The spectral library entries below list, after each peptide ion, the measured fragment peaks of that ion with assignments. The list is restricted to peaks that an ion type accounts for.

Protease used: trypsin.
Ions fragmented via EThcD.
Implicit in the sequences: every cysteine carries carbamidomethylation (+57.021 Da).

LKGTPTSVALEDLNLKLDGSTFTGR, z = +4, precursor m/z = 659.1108
316.161/155 <y3-NH3>;
316.234/96 <c3>;
464.237/94 <z4>;
480.256/150 <y4>;
484.792/79 <b10(2+)>;
565.284/72 <z5>;
615.381/146 <c6>;
654.606/692 <precursor-H2O(4+)>;
654.856/1000 <precursor-H2O(4+) 13C>;
655.107/751 <precursor-H2O(4+) 13C2>;
703.381/97 <z13(2+)>;
718.725/68 <b21(3+)>;
760.894/187 <z14(2+)>;
768.904/131 <y14(2+)>;
824.366/69 <z8>;
825.417/71 <z15(2+)>;
833.424/98 <y15(2+)>;
835.442/167 <z24(3+)>;
849.492/109 <c16(2+)>;
881.958/99 <z16(2+)>;
882.457/125 <z16(2+) 13C>;
906.035/142 <c17(2+)>;
925.485/161 <y17(2+)>;
937.449/70 <z9>;
967.013/201 <z18(2+)>;
975.019/97 <y18(2+)>;
975.521/160 <y18(2+) 13C>;
992.058/126 <c19(2+)>;
1010.526/207 <z19(2+)>;
1035.575/217 <c20(2+)>;
1086.098/322 <c21(2+)>;
1114.646/330 <c11>;
1160.106/289 <z22(2+)>;
1229.673/108 <c12>;
1238.666/466 <c24(2+)>;
1239.168/829 <c24(2+) 13C>
Est. probability: 0.99